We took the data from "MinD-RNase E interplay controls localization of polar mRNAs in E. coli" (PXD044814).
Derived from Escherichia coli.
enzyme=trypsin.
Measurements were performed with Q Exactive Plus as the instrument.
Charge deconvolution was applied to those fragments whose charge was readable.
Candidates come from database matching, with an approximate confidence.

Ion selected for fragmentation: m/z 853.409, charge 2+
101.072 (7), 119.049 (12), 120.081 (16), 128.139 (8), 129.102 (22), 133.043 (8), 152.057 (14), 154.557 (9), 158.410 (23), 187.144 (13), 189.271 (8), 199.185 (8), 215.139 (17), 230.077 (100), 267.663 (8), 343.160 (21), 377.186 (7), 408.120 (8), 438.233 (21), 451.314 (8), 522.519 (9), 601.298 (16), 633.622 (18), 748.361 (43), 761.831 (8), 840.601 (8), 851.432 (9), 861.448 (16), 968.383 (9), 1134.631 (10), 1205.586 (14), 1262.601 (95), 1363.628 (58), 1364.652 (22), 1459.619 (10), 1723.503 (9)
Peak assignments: y4 438.233, y5 601.298, y6 748.361, y7 861.448, y10 1205.586, y11 1262.601, y12 1363.628, b2 230.077, b3 343.160, y1-H2O 129.102, LT-CO internal 187.144, LT internal 215.139, imm. Q 101.072, imm. F 120.081
First choice: DNLTGSEQIFYSGFK, probability 0.99
Elemental formula: C77H112N18O26; Calculated monoisotopic mass: 1704.7995 Da; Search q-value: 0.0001; Source protein: Tol-Pal system protein TolQ (tolQ, P0ABV0); Taxon: Escherichia coli